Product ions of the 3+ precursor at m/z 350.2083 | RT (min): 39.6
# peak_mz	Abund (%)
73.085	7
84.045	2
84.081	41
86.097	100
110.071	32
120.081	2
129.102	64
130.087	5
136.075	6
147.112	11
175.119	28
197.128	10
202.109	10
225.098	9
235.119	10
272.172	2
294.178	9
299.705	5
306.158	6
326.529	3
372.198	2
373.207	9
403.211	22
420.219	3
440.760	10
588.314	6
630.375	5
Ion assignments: 86.097 -> imm. L/I, 84.081 -> imm. K-NH3, 110.071 -> imm. H, 175.119 -> y1, 403.211 -> y3, 202.109 -> y3(2+), 440.760 -> y7(2+), 235.119 -> internal-PH, 294.178 -> y7(3+), 306.158 -> b3, 630.375 -> y5, 326.529 -> y8(3+)
Peptide candidates:
- APHIVKPMR | 0.98
Molecular formula: C47H81N15O10S | Precursor error: +1.8 ppm | Bond coverage: 6 of 8 | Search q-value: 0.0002 | Protein: Glycerol-3-phosphate dehydrogenase (glpD, Q88NY0) | Position in protein: 91-99 | Organism: Pseudomonas putida | Order not shown by the fragments: V5-K6, P7-M8

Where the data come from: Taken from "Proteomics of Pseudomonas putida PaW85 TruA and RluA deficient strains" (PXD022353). Organism(s): Pseudomonas putida KT2440. The sample: strain: PaW85 (KT2440 isogenic); material: whole cells; genotype: truA deletion; medium: M9 glucose + casamino acids; time: mid-log phase. Proteolytic enzyme: trypsin. MS/MS acquired on LTQ Orbitrap XL.